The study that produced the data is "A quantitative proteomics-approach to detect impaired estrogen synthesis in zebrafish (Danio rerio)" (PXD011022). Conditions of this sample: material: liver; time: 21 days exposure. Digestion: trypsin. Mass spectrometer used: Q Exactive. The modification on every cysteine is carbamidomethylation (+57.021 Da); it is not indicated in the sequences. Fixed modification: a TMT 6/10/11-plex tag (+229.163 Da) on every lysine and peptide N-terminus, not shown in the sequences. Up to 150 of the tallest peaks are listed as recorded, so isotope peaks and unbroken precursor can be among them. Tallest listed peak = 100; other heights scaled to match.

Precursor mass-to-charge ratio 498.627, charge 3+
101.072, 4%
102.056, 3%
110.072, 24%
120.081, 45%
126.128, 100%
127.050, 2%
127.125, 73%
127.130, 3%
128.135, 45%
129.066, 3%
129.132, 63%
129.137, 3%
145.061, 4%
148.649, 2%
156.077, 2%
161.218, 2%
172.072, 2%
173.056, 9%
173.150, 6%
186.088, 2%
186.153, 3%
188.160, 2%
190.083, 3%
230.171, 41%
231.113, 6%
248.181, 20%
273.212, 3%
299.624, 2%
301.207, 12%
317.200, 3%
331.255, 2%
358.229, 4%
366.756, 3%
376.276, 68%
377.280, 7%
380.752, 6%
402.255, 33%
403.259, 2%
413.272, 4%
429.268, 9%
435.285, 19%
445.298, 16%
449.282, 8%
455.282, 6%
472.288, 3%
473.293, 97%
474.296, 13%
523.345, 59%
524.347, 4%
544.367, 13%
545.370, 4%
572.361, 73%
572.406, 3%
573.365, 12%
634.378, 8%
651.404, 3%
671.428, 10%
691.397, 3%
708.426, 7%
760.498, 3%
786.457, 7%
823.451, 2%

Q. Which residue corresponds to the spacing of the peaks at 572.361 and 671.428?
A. For a gap of 99.067, the match is valine (V), with residue mass 99.068.

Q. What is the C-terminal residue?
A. Lysine, written K.

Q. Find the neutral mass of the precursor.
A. By the relation M = (m/z − 1.00728) × 3, M is 1492.859 Da.

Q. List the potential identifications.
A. ATAVVDGQFK
Estimated probability: 0.99
Alternatives: none close

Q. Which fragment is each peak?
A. 101.072 [Q immonium], 120.081 [F immonium], 126.128 [reporter ion], 127.125 [reporter ion], 127.130 [reporter ion], 128.135 [reporter ion], 129.132 [reporter ion], 129.137 [reporter ion], 145.061 [DG-CO internal], 173.056 [DG internal], 186.088 [GQ internal], 230.171 [cleaved tag], 273.212 [a1], 301.207 [b1], 376.276 [y1], 377.280 [y1 isotope], 402.255 [b2], 403.259 [b2 isotope], 445.298 [a3], 455.282 [b3-H2O], 473.293 [b3], 474.296 [b3 isotope], 523.345 [y2], 524.347 [y2 isotope], 544.367 [a4], 545.370 [a4 isotope], 572.361 [b4], 573.365 [b4 isotope], 634.378 [y3-NH3], 651.404 [y3], 671.428 [b5], 691.397 [y4-NH3], 708.426 [y4], 786.457 [b6], 823.451 [y5]

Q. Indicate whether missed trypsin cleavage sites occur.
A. Zero missed sites.

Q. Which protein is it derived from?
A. Peroxiredoxin-1 (prdx2, Q6DGJ6), residues 17 to 26.

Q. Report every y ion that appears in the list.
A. y1, y2, y3, y4 and y5.